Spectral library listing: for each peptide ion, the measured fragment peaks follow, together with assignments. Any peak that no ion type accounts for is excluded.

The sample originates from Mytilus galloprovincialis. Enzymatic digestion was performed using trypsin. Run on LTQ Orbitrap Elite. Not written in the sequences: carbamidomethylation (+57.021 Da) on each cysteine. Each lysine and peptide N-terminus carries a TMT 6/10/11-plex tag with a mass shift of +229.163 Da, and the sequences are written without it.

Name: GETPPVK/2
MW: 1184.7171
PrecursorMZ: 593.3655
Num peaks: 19
230.170 53 intact tag
259.196 3 a1
287.191 9 b1
294.181 3 PPV internal
376.275 29 y1
388.238 17 a2
416.234 34 b2
475.343 5 y2
489.287 24 a3
499.270 3 b3-H2O
517.281 44 b3
572.396 36 y3
596.324 2 b4-H2O
614.334 2 b4
669.449 100 y4
770.497 15 y5
782.458 9 a6
810.455 8 b6
1185.720 15 prec
How sure: almost certain

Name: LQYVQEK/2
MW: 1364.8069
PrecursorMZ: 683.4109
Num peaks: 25
101.070 3 imm Q
136.076 2 imm Y
230.170 100 intact tag
315.260 24 a1
343.254 24 b1
376.276 25 y1
443.318 6 a2
471.313 30 b2
505.319 13 y2
606.382 11 a3
615.365 2 y3-H2O
616.348 6 y3-NH3
633.376 20 y3
634.376 33 b3
705.447 5 a4
732.446 15 y4
733.445 27 b4
833.507 2 a5
861.502 11 b5
895.506 12 y5
962.548 2 a6
990.542 10 b6
1006.542 9 y6-NH3
1023.567 15 y6
1365.814 13 prec
How sure: almost certain

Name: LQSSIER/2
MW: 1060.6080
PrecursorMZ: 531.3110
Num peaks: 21
101.071 7 imm Q
102.055 5 imm E
112.087 6 imm R-NH3
158.092 10 y1-NH3
175.119 64 y1
230.170 100 intact tag
287.135 11 y2-NH3
315.259 15 a1
343.254 18 b1
471.312 16 b2
504.276 5 y4
540.335 8 b3-H2O
558.346 21 b3
591.310 19 y5
617.380 27 a4
627.365 17 b4-H2O
645.377 83 b4
702.342 9 y6-NH3
719.367 34 y6
730.470 11 a5
758.459 19 b5
How sure: almost certain